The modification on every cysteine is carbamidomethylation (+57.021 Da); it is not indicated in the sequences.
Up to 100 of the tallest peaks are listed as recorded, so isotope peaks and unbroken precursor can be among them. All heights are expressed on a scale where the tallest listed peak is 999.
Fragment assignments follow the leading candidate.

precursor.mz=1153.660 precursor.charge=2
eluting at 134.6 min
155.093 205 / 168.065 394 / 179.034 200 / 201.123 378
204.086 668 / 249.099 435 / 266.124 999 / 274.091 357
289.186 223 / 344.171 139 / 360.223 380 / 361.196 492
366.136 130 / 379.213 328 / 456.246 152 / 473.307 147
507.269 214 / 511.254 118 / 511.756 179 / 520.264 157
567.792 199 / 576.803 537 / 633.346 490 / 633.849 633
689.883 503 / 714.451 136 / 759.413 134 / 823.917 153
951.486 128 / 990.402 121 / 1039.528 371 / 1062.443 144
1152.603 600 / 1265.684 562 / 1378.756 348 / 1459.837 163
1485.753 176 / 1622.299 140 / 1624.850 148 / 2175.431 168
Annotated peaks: y3+ at 289.19, y4+ at 360.22, y5+ at 473.31, y7+ at 714.45, b2+ at 266.12, b3+ at 379.21, b4+ at 507.27, b11++ at 576.80, b12+ at 1265.68, b12++ at 633.35, b13+ at 1378.76, b13++ at 689.88, y2-NH3+ at 201.12, b2-NH3+ at 249.10, b3-H2O+ at 361.20, b11-H2O++ at 567.79, b14-H2O+ at 1459.84, internal IVDQ at 456.25, b12++ M+1 at 633.85
Proposed sequence: HQLQTGTTTAILIVDQIIAAAK
Certainty: 99%
Chemical formula: C102H176N28O32
Calculated monoisotopic mass: 2305.3005 Da
Matched intensity: 60%
Bonds covered: 10 of 21
From protein: Complement C3 (LOC106569365, A0A1S3LZ12)
Species: Salmo salar
Residues whose order the peaks leave open: H1-Q2, T5-I11, V14-D15, Q16-I17, A20-K22

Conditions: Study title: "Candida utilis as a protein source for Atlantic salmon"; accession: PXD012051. Sampled organism(s): Salmo salar. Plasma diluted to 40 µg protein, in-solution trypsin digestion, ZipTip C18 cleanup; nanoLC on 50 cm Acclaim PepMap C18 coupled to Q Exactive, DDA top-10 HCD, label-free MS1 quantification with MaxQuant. Conditions of this sample: material: blood plasma. Digest: trypsin. The peptides were measured on Q Exactive.